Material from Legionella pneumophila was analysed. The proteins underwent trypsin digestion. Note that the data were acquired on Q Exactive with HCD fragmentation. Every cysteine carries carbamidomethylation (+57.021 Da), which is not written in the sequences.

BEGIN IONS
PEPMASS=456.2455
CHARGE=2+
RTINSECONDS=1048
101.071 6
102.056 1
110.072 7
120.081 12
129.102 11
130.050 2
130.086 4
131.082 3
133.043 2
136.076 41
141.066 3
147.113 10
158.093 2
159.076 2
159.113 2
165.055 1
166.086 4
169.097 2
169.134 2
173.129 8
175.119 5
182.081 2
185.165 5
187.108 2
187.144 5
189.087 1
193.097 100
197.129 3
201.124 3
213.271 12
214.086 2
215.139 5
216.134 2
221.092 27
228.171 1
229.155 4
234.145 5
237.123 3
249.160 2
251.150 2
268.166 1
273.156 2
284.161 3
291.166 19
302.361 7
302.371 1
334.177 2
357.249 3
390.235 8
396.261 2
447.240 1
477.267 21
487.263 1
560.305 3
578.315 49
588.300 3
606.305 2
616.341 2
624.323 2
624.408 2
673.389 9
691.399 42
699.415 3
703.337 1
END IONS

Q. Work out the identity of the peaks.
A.
  129.102 y1-H2O+
  130.086 y1-NH3+
  136.076 imm Y
  147.113 y1+
  187.108 y4-NH3++
  187.144 LT-CO internal
  189.087 TS internal
  193.097 a2+
  197.129 LT-H2O internal
  215.139 LT internal
  216.134 y2-H2O+
  221.092 b2+
  234.145 y2+
  273.156 y3-H2O+
  291.166 y3+
  334.177 b3+
  390.235 y4+
  447.240 precursor-H2O++
  477.267 y5+
  560.305 y6-H2O+
  578.315 y6+
  673.389 y7-H2O+
  691.399 y7+

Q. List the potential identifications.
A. GYLTSVGSK
Match confidence: 99%

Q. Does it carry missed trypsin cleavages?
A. Count: 0.

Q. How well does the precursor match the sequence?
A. The calculated value is m/z 456.2453, and the resulting error is +0.5 ppm.